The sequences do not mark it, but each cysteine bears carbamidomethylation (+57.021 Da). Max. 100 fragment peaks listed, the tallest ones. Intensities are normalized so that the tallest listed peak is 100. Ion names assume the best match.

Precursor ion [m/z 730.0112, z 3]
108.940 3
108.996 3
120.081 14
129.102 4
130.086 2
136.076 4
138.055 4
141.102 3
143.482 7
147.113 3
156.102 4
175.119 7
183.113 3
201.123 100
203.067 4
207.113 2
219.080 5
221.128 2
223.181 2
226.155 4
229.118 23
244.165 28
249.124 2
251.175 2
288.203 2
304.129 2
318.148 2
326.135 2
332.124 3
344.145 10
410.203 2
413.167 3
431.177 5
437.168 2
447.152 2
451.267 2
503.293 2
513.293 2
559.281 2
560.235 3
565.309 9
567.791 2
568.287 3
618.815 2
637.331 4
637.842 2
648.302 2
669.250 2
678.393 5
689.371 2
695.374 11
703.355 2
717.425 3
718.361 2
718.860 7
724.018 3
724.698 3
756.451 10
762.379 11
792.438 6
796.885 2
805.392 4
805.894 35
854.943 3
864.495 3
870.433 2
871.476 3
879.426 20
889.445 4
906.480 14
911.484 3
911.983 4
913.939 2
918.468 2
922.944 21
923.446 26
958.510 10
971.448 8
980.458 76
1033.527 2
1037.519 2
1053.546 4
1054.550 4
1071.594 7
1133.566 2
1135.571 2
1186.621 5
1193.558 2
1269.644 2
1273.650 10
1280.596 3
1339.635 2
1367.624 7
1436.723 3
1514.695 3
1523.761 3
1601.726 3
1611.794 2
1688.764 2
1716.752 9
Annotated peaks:
y1 +K 147.113
y2 +P 244.165
y6 756.451
y7 +D 871.476
y8 +S 958.510
y9 +I 1071.594
y10 +D 1186.621
y11 +S 1273.650
y11 2+ 637.331
y12 +Y 1436.723
y12 2+ 718.860
y13 +S 1523.761
y13 2+ 762.379
y14 2+ +S 805.894
y15 2+ +F 879.426
y16 2+ +S 922.944
y17 2+ +D 980.458
b2 +DI 229.118
b3 +D 344.145
b4 +S 431.177
y1-H2O 129.102
y1-NH3 130.086
y2-H2O 226.155
y14-H2O 2+ 796.885
y16-H2O 2+ 913.939
y17-H2O 2+ 971.448
b3-H2O 326.135
b4-H2O 413.167
b5-H2O 560.235
a2 201.123
internal DS 203.067
internal DSFS 437.168
internal WRGI 513.293
imm(F) 120.081
imm(Y) 136.076
y16 2+ isotope 923.446
Proposed peptides: {"DIDSFSSYSDISDWRGIPK": "99%"}
Modifications: none; Elemental formula: C97H142N24O34; Error: -0.1 ppm; Share of listed intensity explained: 69%; Bonds covered: 14 of 18; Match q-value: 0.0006; Species: Caenorhabditis elegans

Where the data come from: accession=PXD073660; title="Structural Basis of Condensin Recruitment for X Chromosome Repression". The sample originates from Caenorhabditis elegans. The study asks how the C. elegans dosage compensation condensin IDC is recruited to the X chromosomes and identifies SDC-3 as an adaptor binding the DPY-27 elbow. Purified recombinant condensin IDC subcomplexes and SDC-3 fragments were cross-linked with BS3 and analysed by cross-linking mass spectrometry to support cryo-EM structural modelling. Proteolysis was carried out with trypsin. Instrument of acquisition: Orbitrap Ascend.